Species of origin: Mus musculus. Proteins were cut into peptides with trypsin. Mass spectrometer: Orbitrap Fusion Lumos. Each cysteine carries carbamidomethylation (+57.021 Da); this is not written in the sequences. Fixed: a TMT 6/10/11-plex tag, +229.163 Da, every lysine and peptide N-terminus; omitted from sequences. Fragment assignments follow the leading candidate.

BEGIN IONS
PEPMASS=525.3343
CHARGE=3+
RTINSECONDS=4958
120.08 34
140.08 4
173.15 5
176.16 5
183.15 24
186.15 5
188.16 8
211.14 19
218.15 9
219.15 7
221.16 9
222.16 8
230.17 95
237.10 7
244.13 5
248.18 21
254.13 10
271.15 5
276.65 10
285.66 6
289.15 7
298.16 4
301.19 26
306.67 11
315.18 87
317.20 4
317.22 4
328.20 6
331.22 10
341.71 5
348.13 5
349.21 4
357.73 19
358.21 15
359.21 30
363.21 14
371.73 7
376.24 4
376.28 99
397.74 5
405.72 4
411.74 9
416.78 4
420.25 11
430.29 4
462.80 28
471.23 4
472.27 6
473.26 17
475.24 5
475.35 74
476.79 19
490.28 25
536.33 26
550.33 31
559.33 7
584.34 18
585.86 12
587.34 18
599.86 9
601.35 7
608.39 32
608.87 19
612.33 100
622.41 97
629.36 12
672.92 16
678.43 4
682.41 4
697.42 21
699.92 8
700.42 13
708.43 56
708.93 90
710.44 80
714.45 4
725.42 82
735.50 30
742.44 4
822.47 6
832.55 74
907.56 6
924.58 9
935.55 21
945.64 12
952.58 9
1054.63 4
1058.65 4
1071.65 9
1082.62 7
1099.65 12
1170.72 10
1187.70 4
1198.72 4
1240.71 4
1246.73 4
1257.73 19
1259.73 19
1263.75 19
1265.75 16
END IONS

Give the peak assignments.
120.08,imm. F
183.15,int. LP-28
211.14,int. LP
230.17,cleaved tag
271.15,int. NR
306.67,b3-17^2
315.18,b3^2
331.22,a1
358.21,int. PLF
359.21,b1
363.21,b4-17^2
371.73,b4^2
376.28,y1
411.74,b5-17^2
416.78,y5^2
420.25,b5^2
473.26,b2
475.35,y2
476.79,b6^2
550.33,b7^2
599.86,b8^2
608.39,y8^2
612.33,b3-17
622.41,y3
629.36,b3
714.45,a4
725.42,b4-17
735.50,y4
742.44,b4
822.47,b5-17
832.55,y5
924.58,a6
935.55,b6-17
945.64,y6
952.58,b6
1071.65,a7
1082.62,b7-17
1099.65,b7
1170.72,a8
1198.72,b8

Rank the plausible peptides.
ENRLPLFVK (0.99)

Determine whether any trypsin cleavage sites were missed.
1; cleavage was missed after R3.

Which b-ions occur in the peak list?
b1, b2, b3, b4, b5, b6, b7 and b8.

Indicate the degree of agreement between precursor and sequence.
From the calculated m/z, 525.3325, an error of +3.4 ppm follows.

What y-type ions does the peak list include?
y1, y2, y3, y4, y5, y6 and y8.